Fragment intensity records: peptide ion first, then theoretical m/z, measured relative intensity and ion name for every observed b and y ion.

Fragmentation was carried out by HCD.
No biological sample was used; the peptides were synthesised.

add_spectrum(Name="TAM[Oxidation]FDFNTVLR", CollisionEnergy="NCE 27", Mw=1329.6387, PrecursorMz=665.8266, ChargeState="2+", peak_mz=[173.0921, 175.1190, 288.2030, 320.1275, 387.2714, 467.1959, 488.3191, 579.7842, 582.2228, 602.3621, 615.3028, 729.2913, 749.4304, 843.3342, 864.4574, 1011.5258, 1158.5612], I=[14, 10, 13, 19, 8, 3, 11, 73, 5, 23, 7, 2, 39, 1, 66, 100, 24], ion=["b2", "y1", "y2", "b3", "y3", "b4", "y4", "y9^2", "b5", "y5", "y10^2", "b6", "y6", "b7", "y7", "y8", "y9"])

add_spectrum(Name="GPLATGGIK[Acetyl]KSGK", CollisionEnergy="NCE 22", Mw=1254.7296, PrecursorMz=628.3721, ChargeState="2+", peak_mz=[155.0815, 204.1343, 268.1656, 291.1663, 339.2027, 419.2613, 440.2504, 459.2744, 494.7929, 551.3350, 589.3668, 599.8613, 667.3774, 759.4723, 816.4938, 837.4829, 917.5414, 965.5778, 988.5786, 1052.6099, 1101.6626, 1109.6313], I=[17, 9, 36, 38, 48, 8, 39, 8, 44, 11, 8, 8, 9, 30, 83, 7, 100, 24, 45, 9, 10, 7], ion=["b2", "y2", "b3", "y3", "b4", "y4", "b5", "y9^2", "y10^2", "y11^2", "y5", "y12^2", "b8", "y7", "y8", "b9", "y9", "b10", "y10", "b11", "y11", "b12"])

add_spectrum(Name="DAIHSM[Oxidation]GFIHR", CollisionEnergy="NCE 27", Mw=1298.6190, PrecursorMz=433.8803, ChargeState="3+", peak_mz=[156.5926, 175.1190, 187.0713, 213.1346, 262.6268, 286.6688, 300.1554, 312.1779, 315.1795, 336.1445, 364.6552, 425.2619, 432.2133, 437.2143, 500.7427, 524.2463, 557.2847, 592.8033, 629.3518, 671.2817, 728.3032, 776.3872, 863.4193, 875.3716], I=[9, 44, 22, 12, 2, 4, 4, 62, 5, 3, 6, 78, 23, 9, 100, 5, 45, 12, 33, 6, 30, 6, 24, 12], ion=["y2^2", "y1", "b2", "y3^2", "b5^2", "y4^2", "b3", "y2", "y5^2", "b6^2", "b7^2", "y3", "y7^2", "b4", "y8^2", "b5", "y9^2", "y10^2", "y5", "b6", "b7", "y6", "y7", "b8"])

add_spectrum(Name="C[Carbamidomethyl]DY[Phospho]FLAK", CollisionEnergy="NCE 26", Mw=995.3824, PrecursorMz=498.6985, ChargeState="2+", peak_mz=[147.1128, 218.1499, 276.0649, 331.2340, 418.6831, 478.3024, 519.0945, 666.1630, 721.3320, 779.2470, 836.3590, 850.2841], I=[71, 100, 27, 27, 2, 26, 32, 39, 76, 24, 61, 7], ion=["y1", "y2", "b2", "y3", "y6^2", "y4", "b3", "b4", "y5", "b5", "y6", "b6"])

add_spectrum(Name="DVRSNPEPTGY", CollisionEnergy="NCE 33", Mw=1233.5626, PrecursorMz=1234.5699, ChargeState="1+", peak_mz=[215.1026, 340.1503, 371.2037, 437.2031, 458.2358, 566.2457, 572.2787, 663.2985, 669.3315, 777.3414, 798.3741, 996.4745, 1020.4745, 1053.4960, 1119.5430], I=[4, 2, 13, 46, 7, 2, 19, 28, 2, 4, 53, 3, 4, 4, 100], ion=["b2", "y3", "b3", "y4", "b4", "y5", "b5", "y6", "b6", "y7", "b7", "b9", "y9", "b10", "y10"])

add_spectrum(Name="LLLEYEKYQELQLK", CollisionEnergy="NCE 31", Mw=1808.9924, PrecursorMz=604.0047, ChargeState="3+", peak_mz=[147.1128, 227.1754, 260.1969, 340.2595, 388.2554, 501.3395, 525.3031, 589.8244, 630.3821, 671.3561, 735.8774, 758.4407, 792.4194, 848.9614, 921.5040, 1049.5990, 1178.6416, 1309.6675, 1341.7048, 1470.7474], I=[12, 55, 15, 3, 7, 13, 15, 11, 12, 47, 41, 15, 100, 22, 37, 19, 11, 1, 7, 2], ion=["y1", "b2", "y2", "b3", "y3", "y4", "y8^2", "y9^2", "y5", "y10^2", "y11^2", "y6", "y12^2", "y13^2", "y7", "y8", "y9", "b10", "y10", "y11"])

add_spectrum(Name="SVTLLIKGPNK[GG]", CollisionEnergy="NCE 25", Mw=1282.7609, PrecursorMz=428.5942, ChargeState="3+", peak_mz=[187.1077, 236.6293, 261.1557, 265.1401, 288.1554, 329.1876, 375.1987, 385.7296, 401.2395, 442.2716, 472.2514, 498.8137, 512.3135, 514.3235, 529.2729, 549.3375, 657.3679, 770.4519, 883.5359, 996.6201], I=[79, 2, 22, 1, 24, 4, 3, 20, 8, 63, 15, 18, 2, 2, 44, 26, 85, 83, 100, 2], ion=["b2", "y3^2", "y1", "y4^2", "b3", "y5^2", "y2", "y6^2", "b4", "y7^2", "y3", "y8^2", "b10^2", "b5", "y4", "y9^2", "y5", "y6", "y7", "y8"])

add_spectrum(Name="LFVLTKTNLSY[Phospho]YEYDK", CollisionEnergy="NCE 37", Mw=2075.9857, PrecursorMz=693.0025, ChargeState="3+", peak_mz=[147.1128, 261.1598, 262.1397, 360.2282, 425.2031, 554.2457, 717.3090, 752.3238, 802.8477, 859.3896, 960.3387, 1047.3707, 1160.4547, 1274.4977, 1375.5454], I=[36, 100, 41, 9, 39, 27, 34, 24, 22, 13, 23, 58, 17, 21, 31], ion=["y1", "b2", "y2", "b3", "y3", "y4", "y5", "y11^2", "y12^2", "y13^2", "y6", "y7", "y8", "y9", "y10"])

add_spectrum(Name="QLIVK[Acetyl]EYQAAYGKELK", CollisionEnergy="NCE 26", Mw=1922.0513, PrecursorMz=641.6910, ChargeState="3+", peak_mz=[147.1128, 242.1499, 260.1969, 355.2340, 369.2133, 389.2395, 404.7318, 440.2504, 454.3024, 504.2797, 517.3344, 558.3084, 574.3559, 585.8113, 650.3326, 735.3854, 737.4192, 753.4505, 784.9196, 808.4564, 832.4381, 841.4616, 879.4935, 898.0037, 1007.5520, 1170.6154, 1299.6580], I=[6, 12, 12, 7, 5, 2, 5, 5, 3, 3, 2, 3, 13, 12, 34, 100, 20, 5, 90, 20, 3, 66, 26, 7, 9, 7, 6], ion=["y1", "b2", "y2", "b3", "y6^2", "y3", "y7^2", "y8^2", "b4", "y9^2", "y4", "b9^2", "y5", "y10^2", "y11^2", "y12^2", "y6", "b6", "y13^2", "y7", "b14^2", "y14^2", "y8", "y15^2", "y9", "y10", "y11"])

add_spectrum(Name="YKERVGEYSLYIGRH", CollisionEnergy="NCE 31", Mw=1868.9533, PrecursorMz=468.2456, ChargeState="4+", peak_mz=[156.0768, 185.1033, 241.6453, 292.1656, 312.1779, 323.1770, 369.1993, 371.5172, 379.7190, 431.7245, 482.2834, 513.2562, 526.9390, 556.7722, 569.6373, 572.3019, 577.3093, 613.3142, 645.3467, 676.3777, 694.8459, 758.4308, 845.4628, 862.4418, 1025.5051, 1112.5371, 1225.6212], I=[26, 1, 14, 3, 1, 14, 100, 2, 3, 9, 86, 16, 3, 48, 4, 2, 2, 31, 44, 1, 4, 4, 2, 5, 2, 7, 6], ion=["y1", "y3^2", "y4^2", "b2", "y2", "y5^2", "y3", "b9^3", "y6^2", "b7^2", "y4", "b8^2", "y13^3", "b9^2", "y14^3", "b14^3", "b4", "b10^2", "y5", "b5", "b11^2", "y6", "y7", "b7", "b8", "b9", "b10"])

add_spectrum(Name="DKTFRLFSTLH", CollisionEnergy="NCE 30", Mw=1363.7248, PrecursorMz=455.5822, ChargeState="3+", peak_mz=[156.0768, 244.1292, 269.1608, 302.6581, 324.6768, 345.1768, 370.2085, 437.2507, 454.7531, 457.2405, 510.7849, 548.7929, 561.3087, 604.3090, 625.3562, 717.3930, 1096.5786], I=[100, 10, 6, 1, 3, 3, 3, 2, 3, 7, 18, 2, 82, 5, 4, 2, 4], ion=["y1", "b2", "y2", "y5^2", "b5^2", "b3", "y3", "y7^2", "b7^2", "y4", "y8^2", "b9^2", "y9^2", "y5", "y10^2", "y6", "b9"])

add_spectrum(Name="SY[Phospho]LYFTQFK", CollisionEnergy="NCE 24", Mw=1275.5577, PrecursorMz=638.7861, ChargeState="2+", peak_mz=[147.1128, 294.1812, 331.0690, 422.2398, 444.1530, 523.2875, 607.2164, 670.3559, 754.2848, 833.4192, 855.3325, 946.5033, 983.3911, 1130.4595, 1189.5330], I=[8, 13, 100, 7, 69, 34, 23, 68, 7, 69, 2, 69, 3, 3, 3], ion=["y1", "y2", "b2", "y3", "b3", "y4", "b4", "y5", "b5", "y6", "b6", "y7", "b7", "b8", "y8"])